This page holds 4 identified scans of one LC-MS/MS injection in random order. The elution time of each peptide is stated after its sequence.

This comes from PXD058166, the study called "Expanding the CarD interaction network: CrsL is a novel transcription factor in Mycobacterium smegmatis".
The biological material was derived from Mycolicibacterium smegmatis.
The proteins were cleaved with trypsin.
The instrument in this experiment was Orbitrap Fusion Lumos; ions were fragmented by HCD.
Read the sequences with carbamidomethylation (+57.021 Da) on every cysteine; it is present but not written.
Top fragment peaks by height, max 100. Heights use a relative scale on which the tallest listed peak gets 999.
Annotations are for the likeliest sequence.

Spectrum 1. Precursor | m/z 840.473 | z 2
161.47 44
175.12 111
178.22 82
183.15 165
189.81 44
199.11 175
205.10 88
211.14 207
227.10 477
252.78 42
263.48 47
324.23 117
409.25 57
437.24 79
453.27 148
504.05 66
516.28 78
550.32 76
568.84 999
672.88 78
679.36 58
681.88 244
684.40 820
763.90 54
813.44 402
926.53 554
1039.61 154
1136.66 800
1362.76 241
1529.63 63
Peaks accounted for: 175.12: y1, 684.40: y6, 813.44: y7, 926.53: y8, 1039.61: y9, 1136.66: y10, 568.84: y10++, 1362.76: y12, 681.88: y12++, 205.10: b2, 672.88: y12-H2O++, 183.15: IP-CO internal, 199.11: PE-CO internal, 211.14: IP internal, 227.10: PE internal, 324.23: PLL internal, 437.24: IPEP internal, 453.27: EPLL internal, 550.32: PEPLL internal, 679.36: PEPLLE internal
Assignment: FGIPEPLLEPLAVER
Assignment confidence: firm, 99%
Retention time: 67.7 min

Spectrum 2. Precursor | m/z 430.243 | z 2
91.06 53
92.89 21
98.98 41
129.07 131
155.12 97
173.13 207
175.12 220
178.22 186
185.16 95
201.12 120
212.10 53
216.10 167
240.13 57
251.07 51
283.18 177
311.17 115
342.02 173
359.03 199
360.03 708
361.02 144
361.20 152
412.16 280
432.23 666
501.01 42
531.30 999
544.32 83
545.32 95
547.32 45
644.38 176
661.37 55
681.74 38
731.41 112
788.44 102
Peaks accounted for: 175.12: y1, 361.20: y2, 432.23: y3, 531.30: y4, 644.38: y5, 731.41: y6, 788.44: y7, 129.07: b2, 216.10: b3, 311.17: b4-H2O, 173.13: SL-CO internal, 201.12: SL internal
Assignment: AGSLVAWR
Assignment confidence: firm, 99%
Retention time: 34.0 min

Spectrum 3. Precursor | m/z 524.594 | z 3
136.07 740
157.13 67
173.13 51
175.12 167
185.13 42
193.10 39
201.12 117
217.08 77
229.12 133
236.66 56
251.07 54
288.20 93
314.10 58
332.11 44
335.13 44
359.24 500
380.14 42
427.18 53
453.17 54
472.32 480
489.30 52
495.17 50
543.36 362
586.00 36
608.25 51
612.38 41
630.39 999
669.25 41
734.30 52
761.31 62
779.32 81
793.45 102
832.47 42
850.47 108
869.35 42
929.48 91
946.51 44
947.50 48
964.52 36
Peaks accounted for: 175.12: y1, 288.20: y2, 359.24: y3, 472.32: y4, 236.66: y4++, 543.36: y5, 630.39: y6, 793.45: y7, 850.47: y8, 964.52: y9, 229.12: b2, 608.25: b5, 779.32: b7, 612.38: y6-H2O, 832.47: y8-H2O, 946.51: y9-H2O, 427.18: b4-H2O, 761.31: b7-H2O, 201.12: a2, 157.13: AI-CO internal, 185.13: AI internal, 217.08: SE internal, 314.10: DSE-H2O internal, 332.11: DSE internal, 335.13: YNG internal, 380.14: SEY internal, 495.17: DSEY internal, 136.07: Imm-Y
Assignment: IDSEYNGYSAIAIR
Assignment confidence: firm, 99%
Retention time: 40.8 min

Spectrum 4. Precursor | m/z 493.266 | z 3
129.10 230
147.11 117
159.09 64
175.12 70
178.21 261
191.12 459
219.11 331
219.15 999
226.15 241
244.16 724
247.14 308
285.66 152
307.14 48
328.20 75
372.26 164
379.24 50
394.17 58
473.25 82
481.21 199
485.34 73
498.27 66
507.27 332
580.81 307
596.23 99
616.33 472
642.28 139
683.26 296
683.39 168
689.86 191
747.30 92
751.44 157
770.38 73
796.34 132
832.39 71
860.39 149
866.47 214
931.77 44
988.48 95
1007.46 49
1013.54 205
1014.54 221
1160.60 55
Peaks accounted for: 147.11: y1, 244.16: y2, 372.26: y3, 485.34: y4, 751.44: y6, 866.47: y7, 1013.54: y8, 507.27: y8++, 1160.60: y9, 580.81: y9++, 616.33: y10++, 689.86: y11++, 247.14: b2, 129.10: y1-H2O, 226.15: y2-H2O, 498.27: y8-H2O++, 219.15: a2, 191.12: FA-CO internal, 219.11: FA internal, 379.24: HLK internal, 1014.54: y8 iso1
Assignment: VFAFFDEHLKPK
Assignment confidence: firm, 99%
Another precursor seems to contribute: CLKAPILSDSSCK [z=3] - 307.14: y2, 394.17: y3, 473.25: b4, 481.21: y4, 596.23: y5, 683.26: y6, 683.39: b6, 796.34: y7
Retention time: 38.0 min